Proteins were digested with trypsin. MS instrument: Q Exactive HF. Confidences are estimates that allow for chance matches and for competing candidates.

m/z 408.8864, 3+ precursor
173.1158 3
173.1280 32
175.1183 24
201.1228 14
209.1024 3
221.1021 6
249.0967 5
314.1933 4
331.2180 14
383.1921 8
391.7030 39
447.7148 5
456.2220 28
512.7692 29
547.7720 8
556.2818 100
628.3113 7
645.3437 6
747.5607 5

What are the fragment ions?
y9^2 556.28, y6^2 391.70, a2 173.13, y8^2 512.77, y7^2 456.22, y1 175.12, b2 201.12, y2 331.22, b7^2 383.19, y9-NH3^2 547.77, y5-NH3 628.31, y5 645.34, b8^2 447.71, y2-NH3 314.19, internal-HA 209.10

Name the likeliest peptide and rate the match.
ISLEHANERR (very strong)

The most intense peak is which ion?
The peak at m/z 556.2818 is y9^2: the last 9 residues (SLEHANERR), charge 2+.

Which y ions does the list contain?
y1, y2, y5, y6, y7, y8 and y9.

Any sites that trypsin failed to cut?
1, namely after R9.

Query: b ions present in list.
b2, b7 and b8.